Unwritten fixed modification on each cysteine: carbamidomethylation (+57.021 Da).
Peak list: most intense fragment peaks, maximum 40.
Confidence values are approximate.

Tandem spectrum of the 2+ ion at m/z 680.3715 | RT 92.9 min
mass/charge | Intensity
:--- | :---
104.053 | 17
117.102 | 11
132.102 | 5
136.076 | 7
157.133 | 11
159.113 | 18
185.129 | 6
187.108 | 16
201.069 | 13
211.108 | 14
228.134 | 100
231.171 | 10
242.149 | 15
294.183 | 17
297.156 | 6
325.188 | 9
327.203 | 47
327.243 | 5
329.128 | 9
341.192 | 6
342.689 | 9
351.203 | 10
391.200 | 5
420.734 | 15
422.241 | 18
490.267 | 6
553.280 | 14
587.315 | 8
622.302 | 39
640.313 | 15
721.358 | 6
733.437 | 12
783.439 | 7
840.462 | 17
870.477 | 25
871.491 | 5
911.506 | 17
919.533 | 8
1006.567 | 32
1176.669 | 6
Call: VQVYPPVGAMSVL
Reliability: firm
Precursor mass error: +1.2 ppm
Share of listed intensity explained: 63%
Backbone bonds with an ion: 9 of 12
Source protein: S-arrestin (Sag, P20443)
Observed mass: 1358.728 Da
Peptide ends: one end was not made by the enzyme
Residues whose order the peaks leave open: V1-Q2, P6-V7, M10-S11
Ion assignments: 132.102 [y1], 231.171 [y2], 870.477 [y9], 228.134 [b2], 327.203 [b3], 490.267 [b4], 587.315 [b5], 783.439 [b7], 840.462 [b8], 911.506 [b9], 211.108 [b2-NH3], 159.113 [int(SV-CO)], 187.108 [int(SV)], 294.183 [int(PPV)], 325.188 [int(PVGA)], 351.203 [int(PPVG)], 391.200 [int(QVY)], 422.241 [int(PPVGA)], 553.280 [int(PPVGAM)], 104.053 [Imm-M], 136.076 [Imm-Y]

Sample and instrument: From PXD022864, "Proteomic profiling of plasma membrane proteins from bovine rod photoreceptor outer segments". Species listed for the study: Bos taurus and Mus musculus. Conditions of this sample: material: retina serial section; section number: 2. Proteins were subjected to digestion with trypsin. Mass spectrometer: Q Exactive HF. Fragmentation method: HCD.